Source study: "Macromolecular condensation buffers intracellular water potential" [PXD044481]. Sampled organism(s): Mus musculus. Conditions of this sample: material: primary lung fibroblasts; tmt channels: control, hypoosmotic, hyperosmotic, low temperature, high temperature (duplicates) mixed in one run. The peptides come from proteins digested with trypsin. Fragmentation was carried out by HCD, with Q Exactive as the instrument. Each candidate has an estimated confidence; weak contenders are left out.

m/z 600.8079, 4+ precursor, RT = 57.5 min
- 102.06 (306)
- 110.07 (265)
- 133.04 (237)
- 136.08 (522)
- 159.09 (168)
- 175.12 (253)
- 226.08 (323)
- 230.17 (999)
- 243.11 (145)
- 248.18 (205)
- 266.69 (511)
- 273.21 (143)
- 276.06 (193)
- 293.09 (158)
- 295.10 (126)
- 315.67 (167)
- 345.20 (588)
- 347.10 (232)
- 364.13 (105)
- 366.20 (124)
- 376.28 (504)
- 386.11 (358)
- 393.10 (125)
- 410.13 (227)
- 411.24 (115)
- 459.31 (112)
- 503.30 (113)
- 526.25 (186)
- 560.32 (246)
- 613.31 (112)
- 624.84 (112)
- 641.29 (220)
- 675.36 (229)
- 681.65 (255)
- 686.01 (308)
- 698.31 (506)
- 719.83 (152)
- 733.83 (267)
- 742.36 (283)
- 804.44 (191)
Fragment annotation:
y(1)+ +K(+229.16)	376.28
y(2)++ +R	266.69
y(5)++ +SSD	411.24
y(7)++ +AI	503.30
y(8)++ +N	560.32
y(9)++ +E	624.84
y(10)++ +T	675.36
y(15)+++	686.01
b(1)+ +(+229.16)-D	345.20
b(3)++ +ER	315.67
b(6)++ +EYE	526.25
b(8)++ +TE	641.29
b(9)++ +N	698.31
b(10)++ +A	733.83
y(5)-NH3+	804.44
b(3)-NH3+	613.31
b(4)-NH3+	742.36
E immonium	102.06
Y immonium	136.08
intact tag	230.17
Sequence: (+229.16)-DEREYETENAISSDRK(+229.16), probability 99%
Modified residues: a TMT 6/10/11-plex tag on the N-terminus and a TMT 6/10/11-plex tag on K16 | Molecular formula: C94[13C]8H164N26[15N]2O38 | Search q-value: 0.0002 | Protein: Serine/threonine-protein kinase Nek1 (Nek1, P51954) | Position in protein: 695-710 | Neutral mass: 2399.202 Da | Stretches of unproven order: E2-R3, E4-E6, S12-D14